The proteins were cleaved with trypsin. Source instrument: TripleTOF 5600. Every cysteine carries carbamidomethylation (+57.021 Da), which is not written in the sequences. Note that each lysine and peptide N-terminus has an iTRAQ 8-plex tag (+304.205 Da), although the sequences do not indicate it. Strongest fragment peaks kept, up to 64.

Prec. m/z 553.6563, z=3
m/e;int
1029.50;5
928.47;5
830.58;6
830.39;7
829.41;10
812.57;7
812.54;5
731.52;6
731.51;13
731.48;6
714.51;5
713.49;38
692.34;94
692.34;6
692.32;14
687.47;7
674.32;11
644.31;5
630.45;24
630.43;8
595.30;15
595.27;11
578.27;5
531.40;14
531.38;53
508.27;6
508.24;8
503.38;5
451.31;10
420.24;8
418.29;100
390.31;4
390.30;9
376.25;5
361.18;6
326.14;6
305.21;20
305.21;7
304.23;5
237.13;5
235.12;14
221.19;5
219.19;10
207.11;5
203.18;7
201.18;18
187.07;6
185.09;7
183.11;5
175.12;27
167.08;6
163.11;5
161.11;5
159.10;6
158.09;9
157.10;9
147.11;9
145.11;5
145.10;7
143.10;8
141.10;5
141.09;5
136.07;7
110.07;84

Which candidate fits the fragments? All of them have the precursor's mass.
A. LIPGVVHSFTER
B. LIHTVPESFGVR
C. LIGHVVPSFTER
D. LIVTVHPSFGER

D
Matches among the b and y ions: 3 for A, 3 for B, 3 for C and 12 for D.

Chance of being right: 0.99
Fragment assignments: 418.29 [b1+], 110.07 [H immonium], 531.38 [b2+], 713.49 [b4-H2O+], 175.12 [y1+], 630.45 [b3+], 305.21 [cleaved tag], 235.12 [int. HP], 731.51 [b4+], 674.32 [y6-H2O+], 595.27 [y5+], 158.09 [y1-NH3+], 390.30 [a1+], 157.10 [int. PS-CO], 508.24 [y4+], 185.09 [int. PS], 361.18 [y3+], 692.34 [y6+], 830.58 [b5+], 187.07 [int. GE], 167.08 [int. PS-H2O], 237.13 [int. VH], 503.38 [a2+], 928.47 [y8+], 812.54 [b5-H2O+], 1029.50 [y9+], 578.27 [y5-NH3+]